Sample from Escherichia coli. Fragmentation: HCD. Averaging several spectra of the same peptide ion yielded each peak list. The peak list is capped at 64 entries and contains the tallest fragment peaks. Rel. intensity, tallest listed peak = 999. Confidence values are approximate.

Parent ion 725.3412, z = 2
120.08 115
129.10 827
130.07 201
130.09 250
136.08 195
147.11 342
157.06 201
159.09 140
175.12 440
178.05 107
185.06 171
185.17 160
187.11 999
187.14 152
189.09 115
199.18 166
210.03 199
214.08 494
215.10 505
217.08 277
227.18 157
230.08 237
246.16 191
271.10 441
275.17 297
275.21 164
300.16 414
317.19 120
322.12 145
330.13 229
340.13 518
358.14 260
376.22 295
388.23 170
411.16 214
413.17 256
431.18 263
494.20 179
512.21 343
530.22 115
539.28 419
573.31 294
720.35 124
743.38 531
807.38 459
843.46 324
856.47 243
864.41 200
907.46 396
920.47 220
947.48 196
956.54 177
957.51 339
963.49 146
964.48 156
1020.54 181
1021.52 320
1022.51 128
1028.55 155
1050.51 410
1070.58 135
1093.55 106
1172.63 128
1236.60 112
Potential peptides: {"[Formyl]-AGGGSATLSM[Oxidation]GQAAAR": 0.99}
Elemental formula: C56H96N20O23S; Theoretical neutral mass: 1448.6678 Da; Backbone bonds with an ion: 13 of 15; Source protein: Malate dehydrogenase (mdh, P61889); Protein positions: 218-233; Organism: Escherichia coli
Labelled peaks: 157.06 b2+, 175.12 y1+, 214.08 b3+, 246.16 y2+, 271.10 b4+, 317.19 y3+, 340.13 b5-H2O+, 358.14 b5+, 388.23 y4+, 411.16 b6-H2O+, 512.21 b7-H2O+, 530.22 b7+, 573.31 y6+, 720.35 y7+, 743.38 y8-CH4SO+, 807.38 y8+, 856.47 y9-CH4SO+, 920.47 y9+, 957.51 y10-CH4SO+, 1021.52 y10+, 1022.51 y10+ 13C, 1028.55 y11-CH4SO+, 1236.60 y13+